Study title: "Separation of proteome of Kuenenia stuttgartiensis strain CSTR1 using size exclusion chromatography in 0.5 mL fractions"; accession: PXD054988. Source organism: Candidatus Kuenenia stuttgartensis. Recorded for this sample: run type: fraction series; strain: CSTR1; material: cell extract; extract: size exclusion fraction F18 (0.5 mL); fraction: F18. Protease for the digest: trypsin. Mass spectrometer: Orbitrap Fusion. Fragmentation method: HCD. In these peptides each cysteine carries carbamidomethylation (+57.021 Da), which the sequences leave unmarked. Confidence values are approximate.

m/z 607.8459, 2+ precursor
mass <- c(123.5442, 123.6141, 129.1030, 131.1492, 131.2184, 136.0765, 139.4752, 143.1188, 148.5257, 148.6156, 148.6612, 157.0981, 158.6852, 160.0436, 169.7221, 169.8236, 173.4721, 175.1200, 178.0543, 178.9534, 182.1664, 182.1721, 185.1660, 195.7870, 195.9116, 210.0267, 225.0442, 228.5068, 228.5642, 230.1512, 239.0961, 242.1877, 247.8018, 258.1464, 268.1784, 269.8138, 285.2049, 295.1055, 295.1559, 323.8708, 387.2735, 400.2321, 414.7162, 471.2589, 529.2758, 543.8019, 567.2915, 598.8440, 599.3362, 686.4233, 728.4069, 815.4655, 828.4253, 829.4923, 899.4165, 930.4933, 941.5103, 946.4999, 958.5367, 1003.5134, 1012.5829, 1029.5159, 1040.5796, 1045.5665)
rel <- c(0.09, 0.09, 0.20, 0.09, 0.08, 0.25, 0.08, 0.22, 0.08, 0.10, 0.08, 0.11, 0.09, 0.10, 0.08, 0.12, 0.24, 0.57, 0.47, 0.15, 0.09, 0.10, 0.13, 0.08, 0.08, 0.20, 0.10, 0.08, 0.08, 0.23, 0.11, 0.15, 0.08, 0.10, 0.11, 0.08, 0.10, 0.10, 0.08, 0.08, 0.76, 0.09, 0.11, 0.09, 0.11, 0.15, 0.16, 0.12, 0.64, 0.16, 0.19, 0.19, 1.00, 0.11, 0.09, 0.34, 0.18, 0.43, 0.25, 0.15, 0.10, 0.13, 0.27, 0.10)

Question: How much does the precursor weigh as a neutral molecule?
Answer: Subtract 1.00728 from the m/z and multiply the result by 2: 1213.677 Da.

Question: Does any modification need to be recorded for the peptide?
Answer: None.

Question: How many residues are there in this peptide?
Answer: Residue count: 10.

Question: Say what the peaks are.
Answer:
175.1200	y(1)
387.2735	y(3)
686.4233	y(6)
815.4655	y(7)
930.4933	y(8)
543.8019	y(9)++
285.2049	b(2)
400.2321	b(3)
529.2758	b(4)
828.4253	b(7)
414.7162	b(7)++
941.5103	b(8)
471.2589	b(8)++
1040.5796	b(9)
268.1784	b(2)-NH3
1012.5829	a(9)
598.8440	parent-H2O++
599.3362	parent-NH3++

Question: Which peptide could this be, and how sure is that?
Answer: KRDELADIVR
Reliability: very strong, 99%
Competing matches: none

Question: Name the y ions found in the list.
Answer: y1, y3, y6, y7, y8 and y9.